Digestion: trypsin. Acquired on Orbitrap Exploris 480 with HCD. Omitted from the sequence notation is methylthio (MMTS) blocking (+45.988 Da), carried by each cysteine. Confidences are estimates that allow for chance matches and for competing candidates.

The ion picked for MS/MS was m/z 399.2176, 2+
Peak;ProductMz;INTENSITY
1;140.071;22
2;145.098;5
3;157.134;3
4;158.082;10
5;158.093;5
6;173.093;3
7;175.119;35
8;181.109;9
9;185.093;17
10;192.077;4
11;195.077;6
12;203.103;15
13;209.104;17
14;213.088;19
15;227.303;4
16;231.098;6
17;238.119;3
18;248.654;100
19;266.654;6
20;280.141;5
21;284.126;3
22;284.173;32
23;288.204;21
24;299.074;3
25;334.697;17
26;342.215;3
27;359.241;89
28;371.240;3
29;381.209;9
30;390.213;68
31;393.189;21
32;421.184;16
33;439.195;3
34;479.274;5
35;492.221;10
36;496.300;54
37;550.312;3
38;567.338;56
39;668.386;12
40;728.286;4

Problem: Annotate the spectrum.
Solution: 175.119 = y1 +R, 288.204 = y2 +I, 359.241 = y3 +A, 496.300 = y4 +H, 248.654 = y4(2+), 567.338 = y5 +A, 284.173 = y5(2+), 668.386 = y6 +T, 334.697 = y6(2+), 231.098 = b2 +ET, 439.195 = b4 +AH, 158.093 = y1-NH3, 342.215 = y3-NH3, 479.274 = y4-NH3, 550.312 = y5-NH3, 213.088 = b2-H2O, 284.126 = b3-H2O, 421.184 = b4-H2O, 492.221 = b5-H2O, 203.103 = a2, 390.213 = precursor-H2O(2+), 145.098 = int(TA-CO), 173.093 = int(TA), 181.109 = int(AH-CO), 209.104 = int(AH), 280.141 = int(AHA)

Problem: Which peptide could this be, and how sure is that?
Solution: ETAHAIR
Confidence: 99%

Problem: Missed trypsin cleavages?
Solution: It has none.

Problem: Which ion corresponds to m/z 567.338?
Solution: The peak at m/z 567.338 is y5: the last 5 residues (AHAIR), charge 1+.

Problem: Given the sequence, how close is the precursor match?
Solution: The m/z should be 399.2169 in theory, so the error is +1.9 ppm.

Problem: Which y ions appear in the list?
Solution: y1, y2, y3, y4, y5 and y6.